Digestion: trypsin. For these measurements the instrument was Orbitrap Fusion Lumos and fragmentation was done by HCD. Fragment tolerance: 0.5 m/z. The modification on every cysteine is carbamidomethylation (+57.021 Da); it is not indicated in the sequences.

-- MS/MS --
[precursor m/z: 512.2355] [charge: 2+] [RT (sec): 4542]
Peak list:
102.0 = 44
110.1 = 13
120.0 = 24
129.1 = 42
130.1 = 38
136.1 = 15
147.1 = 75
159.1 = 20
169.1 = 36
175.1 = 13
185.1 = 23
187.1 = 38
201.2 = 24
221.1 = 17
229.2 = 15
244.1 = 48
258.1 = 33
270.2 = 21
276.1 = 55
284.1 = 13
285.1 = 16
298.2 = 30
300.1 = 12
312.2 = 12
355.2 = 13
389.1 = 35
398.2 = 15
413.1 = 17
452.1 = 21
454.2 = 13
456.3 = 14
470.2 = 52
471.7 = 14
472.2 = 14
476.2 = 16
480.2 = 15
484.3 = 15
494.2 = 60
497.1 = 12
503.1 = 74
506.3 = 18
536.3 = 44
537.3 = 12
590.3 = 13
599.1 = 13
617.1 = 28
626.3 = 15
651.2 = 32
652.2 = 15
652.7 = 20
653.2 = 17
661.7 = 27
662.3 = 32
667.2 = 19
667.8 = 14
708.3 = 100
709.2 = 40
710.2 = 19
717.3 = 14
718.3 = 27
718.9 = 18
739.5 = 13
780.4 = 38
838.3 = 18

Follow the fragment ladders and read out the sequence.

The neutral mass of the precursor (m/z 512.2355, 2+) is 1022.456 Da.

y ions, from the C-terminus, starting at water plus a proton (19.018):
y1 147.1: +128.1 = K/Q
y2 276.1: +129.0 = E
y3 389.1: +113.0 = L/I
y4 536.3: +147.2 = F
y5 651.2: +114.9 = D
y6 708.3: +57.1 = G
Taking the last y ion from MH+ leaves 315.2 = a gap that could be E + W

The steps fix [315.2 Da]GDFLE(K/Q), where a mass stands for residues that they leave open. L = Leu or Ile.

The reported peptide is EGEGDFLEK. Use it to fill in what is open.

EGE weighs 315.107, for the gap of 315.2.
Peptide mass: 1022.456 Da (calculated).

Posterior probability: 99%
Fragment ions: 147.1 y1, 276.1 y2, 389.1 y3, 536.3 y4, 651.2 y5, 708.3 y6, 187.1 b2, 129.1 y1-H2O, 169.1 b2-H2O, 298.2 b3-H2O, 470.2 b5-H2O, 617.1 b6-H2O, 102.0 a1, 159.1 a2, 355.2 b4-H2O or y6^2, 503.1 parent-H2O^2, 120.0 F immonium, 537.3 y4 iso1, 652.2 y5 iso1, 709.2 y6 iso1